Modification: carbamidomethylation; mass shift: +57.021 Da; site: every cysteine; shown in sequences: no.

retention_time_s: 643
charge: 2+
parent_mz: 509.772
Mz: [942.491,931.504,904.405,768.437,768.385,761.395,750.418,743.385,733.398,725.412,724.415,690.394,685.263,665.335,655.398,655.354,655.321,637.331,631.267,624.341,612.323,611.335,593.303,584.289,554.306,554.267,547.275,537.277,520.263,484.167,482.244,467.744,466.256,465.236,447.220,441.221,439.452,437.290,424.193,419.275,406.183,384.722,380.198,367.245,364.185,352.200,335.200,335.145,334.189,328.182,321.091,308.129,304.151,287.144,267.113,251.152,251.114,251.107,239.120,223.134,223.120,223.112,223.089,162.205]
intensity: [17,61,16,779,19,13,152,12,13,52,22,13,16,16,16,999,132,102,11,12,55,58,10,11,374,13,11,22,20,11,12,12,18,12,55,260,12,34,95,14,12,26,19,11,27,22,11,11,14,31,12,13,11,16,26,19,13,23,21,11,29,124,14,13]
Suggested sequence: SYLTIHER
Estimated confidence: 99%
Runners-up: -
Modified residues: none; Calculated mass: 1017.5243 Da; Matched intensity: 69%; Bonds covered: 5 of 7; Order taken from the database: H6-R8
Fragment ions: 441.221 -> y3, 554.306 -> y4, 655.354 -> y5, 328.182 -> y5++, 768.437 -> y6, 384.722 -> y6++, 931.504 -> y7, 466.256 -> y7++, 251.107 -> b2, 364.185 -> b3, 465.236 -> b4, 424.193 -> y3-NH3, 537.277 -> y4-NH3, 447.220 -> b4-H2O, 251.152 -> internal IH, 334.189 -> internal TIH-H2O, 352.200 -> internal TIH

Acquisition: The proteins underwent trypsin digestion. The instrument was timsTOF Pro.